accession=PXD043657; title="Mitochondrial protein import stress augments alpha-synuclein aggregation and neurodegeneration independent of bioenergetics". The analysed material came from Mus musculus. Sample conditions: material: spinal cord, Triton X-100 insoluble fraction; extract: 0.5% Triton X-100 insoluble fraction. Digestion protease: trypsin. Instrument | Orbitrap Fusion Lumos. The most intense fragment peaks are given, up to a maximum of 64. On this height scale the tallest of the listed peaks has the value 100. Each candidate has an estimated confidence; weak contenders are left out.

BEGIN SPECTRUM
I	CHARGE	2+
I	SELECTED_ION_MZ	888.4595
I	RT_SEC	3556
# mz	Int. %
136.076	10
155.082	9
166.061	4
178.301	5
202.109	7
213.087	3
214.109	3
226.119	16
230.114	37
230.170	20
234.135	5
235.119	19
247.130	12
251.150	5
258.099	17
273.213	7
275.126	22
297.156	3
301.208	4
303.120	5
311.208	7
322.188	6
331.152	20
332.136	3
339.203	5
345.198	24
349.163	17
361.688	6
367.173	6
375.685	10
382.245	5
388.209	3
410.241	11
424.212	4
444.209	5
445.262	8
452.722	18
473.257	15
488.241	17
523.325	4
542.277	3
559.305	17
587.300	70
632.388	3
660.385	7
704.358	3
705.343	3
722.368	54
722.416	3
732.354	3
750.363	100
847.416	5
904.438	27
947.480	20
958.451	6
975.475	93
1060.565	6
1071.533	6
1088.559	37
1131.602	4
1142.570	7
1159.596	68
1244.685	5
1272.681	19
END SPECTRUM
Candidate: (tmt)-DQNYPGAIAIHHPN
ID confidence: near certain, 99%
Lower-ranked matches: nothing close
PTMs: a TMT 6/10/11-plex tag on the N-terminus
Theoretical neutral mass: 1774.8954 Da
Mass error: +5.1 ppm
Protein: Protease 1 (P15636)
Position in protein: 343-356
Observed mass: 1774.904 Da
Residues whose order the peaks leave open: P13-N14
Explained peaks:
  136.076 immonium Y
  155.082 int PG
  213.087 y2-NH3+
  226.119 int PGA
  230.114 y2+
  230.170 whole tag
  235.119 int HP
  247.130 int HH-CO
  251.150 int IH
  275.126 int HH
  322.188 int AIH
  339.203 int PGAI
  345.198 b1+
  349.163 y3-H2O+
  367.173 y3+
  388.209 int IHH
  410.241 int PGAIA
  445.262 a2+
  473.257 b2+
  523.325 int PGAIAI
  559.305 a3+
  587.300 b3+
  722.368 a4+
  732.354 b4-H2O+
  750.363 b4+
  847.416 b5+
  904.438 b6+
  947.480 a7+
  958.451 b7-NH3+
  975.475 b7+
  1060.565 a8+
  1071.533 b8-NH3+
  1088.559 b8+
  1131.602 a9+
  1142.570 b9-NH3+
  1159.596 b9+
  1244.685 a10+
  1272.681 b10+